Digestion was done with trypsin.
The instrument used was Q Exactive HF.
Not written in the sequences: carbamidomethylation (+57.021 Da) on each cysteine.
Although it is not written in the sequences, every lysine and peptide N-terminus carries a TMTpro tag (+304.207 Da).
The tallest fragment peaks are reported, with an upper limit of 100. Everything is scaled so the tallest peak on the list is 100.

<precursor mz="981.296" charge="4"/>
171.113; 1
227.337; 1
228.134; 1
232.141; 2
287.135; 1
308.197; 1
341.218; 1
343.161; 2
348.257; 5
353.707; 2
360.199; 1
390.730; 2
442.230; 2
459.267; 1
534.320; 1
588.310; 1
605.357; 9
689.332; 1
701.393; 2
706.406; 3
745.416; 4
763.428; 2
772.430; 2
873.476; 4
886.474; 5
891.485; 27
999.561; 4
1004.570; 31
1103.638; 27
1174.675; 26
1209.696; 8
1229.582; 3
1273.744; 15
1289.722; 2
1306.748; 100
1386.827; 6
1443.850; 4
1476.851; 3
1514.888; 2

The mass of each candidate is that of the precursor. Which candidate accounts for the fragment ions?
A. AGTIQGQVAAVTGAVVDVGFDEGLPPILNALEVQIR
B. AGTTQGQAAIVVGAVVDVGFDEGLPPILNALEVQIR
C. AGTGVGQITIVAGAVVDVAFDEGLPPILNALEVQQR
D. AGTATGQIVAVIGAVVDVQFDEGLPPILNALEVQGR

Result: D, AGTATGQIVAVIGAVVDVQFDEGLPPILNALEVQGR.

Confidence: 0.99
Peaks accounted for:
1306.748 → y12
1004.570 → b8
891.485 → b7
1103.638 → b9
1174.675 → b10
1273.744 → b11
605.357 → b4
1209.696 → y11
1386.827 → b12
348.257 → a1
886.474 → y8
999.561 → y9
1443.850 → b13
873.476 → b7-H2O
745.416 → b6-H2O
1476.851 → y14
706.406 → b5
772.430 → y7
1514.888 → b14
1289.722 → y12-NH3
701.393 → y6
763.428 → b6
232.141 → y2
343.161 → internal DVQ
442.230 → internal VDVQ
459.267 → y4
171.113 → internal VA
287.135 → internal TGQ
228.134 → internal VQ
308.197 → internal LPP
588.310 → y5
360.199 → y3
534.320 → b3
341.218 → internal QIV